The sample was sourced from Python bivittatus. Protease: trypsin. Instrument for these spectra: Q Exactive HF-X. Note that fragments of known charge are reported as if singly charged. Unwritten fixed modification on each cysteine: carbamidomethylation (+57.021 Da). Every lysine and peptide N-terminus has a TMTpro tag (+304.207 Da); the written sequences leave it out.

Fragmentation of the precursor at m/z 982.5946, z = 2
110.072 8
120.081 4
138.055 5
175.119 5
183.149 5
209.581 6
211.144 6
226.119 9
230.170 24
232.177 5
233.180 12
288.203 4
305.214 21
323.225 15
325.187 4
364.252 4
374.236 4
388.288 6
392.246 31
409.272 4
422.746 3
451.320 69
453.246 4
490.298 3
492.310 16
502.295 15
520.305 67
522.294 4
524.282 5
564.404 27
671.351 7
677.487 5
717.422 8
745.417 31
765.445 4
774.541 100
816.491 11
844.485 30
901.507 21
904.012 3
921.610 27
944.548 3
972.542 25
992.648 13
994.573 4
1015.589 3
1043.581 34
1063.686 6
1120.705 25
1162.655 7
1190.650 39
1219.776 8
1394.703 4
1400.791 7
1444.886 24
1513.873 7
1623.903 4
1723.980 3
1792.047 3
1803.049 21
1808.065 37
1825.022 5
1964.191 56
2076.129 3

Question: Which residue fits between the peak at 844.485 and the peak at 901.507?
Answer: The gap comes to 57.022. The residue that fits is glycine (G), residue mass 57.021.

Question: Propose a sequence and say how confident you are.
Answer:
  SQPQVGAAFPLIK, 0.99

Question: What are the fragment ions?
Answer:
F immonium: 120.081
internal PL-CO: 183.149
internal PL: 211.144
internal QP: 226.119
cleaved tag: 305.214
internal PQV: 325.187
a1: 364.252
b1: 392.246
y1: 451.320
internal QPQV: 453.246
a2: 492.310
b2-H2O: 502.295
b2: 520.305
internal PQVGAA: 524.282
y2: 564.404
y3: 677.487
a4: 717.422
b4: 745.417
y4: 774.541
a5: 816.491
b5: 844.485
b6: 901.507
y5: 921.610
a7: 944.548
b7: 972.542
y6: 992.648
a8: 1015.589
b8: 1043.581
y7: 1063.686
y8: 1120.705
a9: 1162.655
b9: 1190.650
y9: 1219.776
b11: 1400.791
y11: 1444.886
b12: 1513.873
prec: 1964.191

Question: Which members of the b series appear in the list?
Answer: b1, b2, b4, b5, b6, b7, b8, b9, b11 and b12.

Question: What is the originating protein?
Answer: X-ray repair cross-complementing protein 5 (XRCC5, A0A9F2Q2L1), residues 398 to 410.